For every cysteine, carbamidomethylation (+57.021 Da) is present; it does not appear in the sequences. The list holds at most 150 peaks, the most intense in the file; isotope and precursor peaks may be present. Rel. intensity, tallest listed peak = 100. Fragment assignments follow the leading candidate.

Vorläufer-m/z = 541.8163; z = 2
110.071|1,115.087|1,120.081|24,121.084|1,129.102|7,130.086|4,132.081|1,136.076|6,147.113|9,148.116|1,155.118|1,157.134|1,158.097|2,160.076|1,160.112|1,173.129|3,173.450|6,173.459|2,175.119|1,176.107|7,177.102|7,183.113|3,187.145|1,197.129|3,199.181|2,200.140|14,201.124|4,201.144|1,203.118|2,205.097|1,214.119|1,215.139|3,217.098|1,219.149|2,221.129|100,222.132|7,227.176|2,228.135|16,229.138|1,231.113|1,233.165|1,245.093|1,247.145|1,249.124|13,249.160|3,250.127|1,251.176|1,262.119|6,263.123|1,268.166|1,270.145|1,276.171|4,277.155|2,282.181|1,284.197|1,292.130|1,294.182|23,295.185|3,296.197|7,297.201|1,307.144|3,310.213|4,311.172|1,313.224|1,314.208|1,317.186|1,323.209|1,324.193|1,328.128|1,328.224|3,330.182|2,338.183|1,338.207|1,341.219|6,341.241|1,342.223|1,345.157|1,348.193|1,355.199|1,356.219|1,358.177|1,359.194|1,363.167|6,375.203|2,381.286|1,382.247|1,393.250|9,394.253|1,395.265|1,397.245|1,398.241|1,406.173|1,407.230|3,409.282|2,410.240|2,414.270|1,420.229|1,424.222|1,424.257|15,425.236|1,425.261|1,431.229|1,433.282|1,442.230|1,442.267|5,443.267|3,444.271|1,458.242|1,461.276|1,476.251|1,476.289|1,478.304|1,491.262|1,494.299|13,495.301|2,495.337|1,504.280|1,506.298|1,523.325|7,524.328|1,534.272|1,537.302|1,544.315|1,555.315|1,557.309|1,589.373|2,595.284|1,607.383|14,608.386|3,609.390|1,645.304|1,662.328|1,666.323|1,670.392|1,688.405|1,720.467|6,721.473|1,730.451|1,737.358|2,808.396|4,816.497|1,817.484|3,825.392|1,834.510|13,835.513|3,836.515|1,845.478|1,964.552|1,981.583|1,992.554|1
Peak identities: 120.081 F immonium, 121.084 F immonium isotope, 129.102 y1-H2O, 130.086 y1-NH3, 147.113 y1, 148.116 y1 isotope, 173.129 internal TV-CO, 183.113 internal TV-H2O, 187.145 internal LT-CO, 197.129 internal LT-H2O, 199.181 internal IL-CO, 200.140 internal NI-CO, 201.124 internal TV, 201.144 internal NI-CO isotope, 215.139 internal LT, 219.149 internal VF-CO, 221.129 a2, 222.132 a2 isotope, 227.176 internal IL, 228.135 internal NI, 229.138 internal NI isotope, 231.113 b2-H2O, 247.145 internal VF, 249.124 b2, 250.127 b2 isotope, 262.119 internal FN, 263.123 internal FN isotope, 276.171 y2-H2O, 277.155 y2-NH3, 294.182 y2, 295.185 y2 isotope, 296.197 internal LTV-H2O, 297.201 internal LTV-H2O isotope, 310.213 internal ILT-H2O, 314.208 internal LTV, 328.224 internal ILT, 330.182 internal TVF-H2O, 341.219 internal NIL, 342.223 internal NIL isotope, 345.157 b3-H2O, 348.193 internal TVF, 363.167 b3, 375.203 internal FNI, 393.250 y3, 394.253 y3 isotope, 442.267 internal NILT, 443.267 internal NILT isotope, 444.271 internal NILT 2nd isotope, 458.242 b4-H2O, 461.276 internal LTVF, 476.251 b4, 476.289 y4-H2O, 494.299 y4, 495.301 y4 isotope, 589.373 y5-H2O, 607.383 y5, 608.386 y5 isotope, 609.390 y5 2nd isotope, 720.467 y6, 721.473 y6 isotope, 816.497 y7-H2O, 817.484 y7-NH3, 834.510 y7, 835.513 y7 isotope, 836.515 y7 2nd isotope, 964.552 y8-NH3, 981.583 y8
Proposed peptides:
#1 TFNILTVFK	0.99
Monoisotopic mass: 1081.6172 Da
Bond coverage: 8 of 8
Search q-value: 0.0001
Source protein: 7TM-HD extracellular (HMPREF0397_0582, D5RBJ7)
Protein's organism: Fusobacterium nucleatum
Observed mass: 1081.618 Da
Order not fixed by the main ion series: none

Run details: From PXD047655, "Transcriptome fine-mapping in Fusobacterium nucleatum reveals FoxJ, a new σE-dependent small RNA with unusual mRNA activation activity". This sample is of Fusobacterium nucleatum subsp. nucleatum ATCC 23726 origin. The study maps transcript 5' and 3' ends in Fusobacterium nucleatum and characterises FoxJ, a sigma E-dependent small RNA. Proteomics compared cells overexpressing FoxJ from a plasmid with empty-plasmid controls, by analysis of an excised SDS gel band and by label-free total proteome analysis. The sample: strain: ATCC 23726; material: cells; genome: NZ_CP028109.1. Digestion protease: trypsin. Tandem mass spectra were obtained on Orbitrap Fusion by means of HCD fragmentation.